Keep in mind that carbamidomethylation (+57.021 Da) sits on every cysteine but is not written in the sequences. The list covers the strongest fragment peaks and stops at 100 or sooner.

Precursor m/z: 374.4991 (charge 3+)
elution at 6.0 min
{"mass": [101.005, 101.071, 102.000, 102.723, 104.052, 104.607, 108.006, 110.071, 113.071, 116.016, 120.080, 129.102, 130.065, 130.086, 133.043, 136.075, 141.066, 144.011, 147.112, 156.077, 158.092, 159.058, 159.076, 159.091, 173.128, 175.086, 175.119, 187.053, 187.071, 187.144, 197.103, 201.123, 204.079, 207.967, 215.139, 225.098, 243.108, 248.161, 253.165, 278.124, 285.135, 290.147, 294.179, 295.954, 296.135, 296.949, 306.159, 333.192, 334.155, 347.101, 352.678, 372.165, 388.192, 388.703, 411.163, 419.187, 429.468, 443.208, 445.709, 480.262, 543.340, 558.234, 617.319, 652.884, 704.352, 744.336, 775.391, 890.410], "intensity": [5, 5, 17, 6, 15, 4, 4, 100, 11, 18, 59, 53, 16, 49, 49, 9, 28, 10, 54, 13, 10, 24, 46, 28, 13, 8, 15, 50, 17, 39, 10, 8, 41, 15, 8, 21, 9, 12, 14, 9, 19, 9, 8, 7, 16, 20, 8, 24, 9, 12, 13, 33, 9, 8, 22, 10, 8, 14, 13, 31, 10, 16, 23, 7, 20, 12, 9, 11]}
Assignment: CADASHFWK (99%)
Mass error: -0.5 ppm | Bond coverage: 7 of 8 | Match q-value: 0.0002 | Precursor neutral mass: 1120.475 Da | Stretches of unproven order: C1-A2
Fragment annotation: [(110.071, "H immonium"), (120.080, "F immonium"), (129.102, "y1-H2O"), (130.086, "y1-NH3"), (133.043, "a1"), (141.066, "internal AS-H2O"), (147.112, "y1"), (159.076, "internal AS"), (159.091, "W immonium"), (187.071, "internal AD"), (197.103, "internal SH-CO"), (204.079, "a2"), (225.098, "internal SH"), (278.124, "internal ASH-H2O"), (285.135, "internal HF"), (296.135, "internal ASH"), (306.159, "internal FW-CO"), (333.192, "y2"), (334.155, "internal FW"), (347.101, "b3"), (352.678, "y5^2"), (372.165, "internal SHF"), (388.192, "y6^2"), (411.163, "internal DASH"), (445.709, "y7^2"), (480.262, "y3"), (617.319, "y4"), (704.352, "y5"), (775.391, "y6"), (890.410, "y7")]

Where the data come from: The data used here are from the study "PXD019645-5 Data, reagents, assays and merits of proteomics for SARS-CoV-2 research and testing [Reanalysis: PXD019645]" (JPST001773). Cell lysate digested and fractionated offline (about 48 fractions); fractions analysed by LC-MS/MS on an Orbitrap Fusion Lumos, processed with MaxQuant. Enzymatic digestion was performed using trypsin. Measured on Orbitrap Fusion Lumos.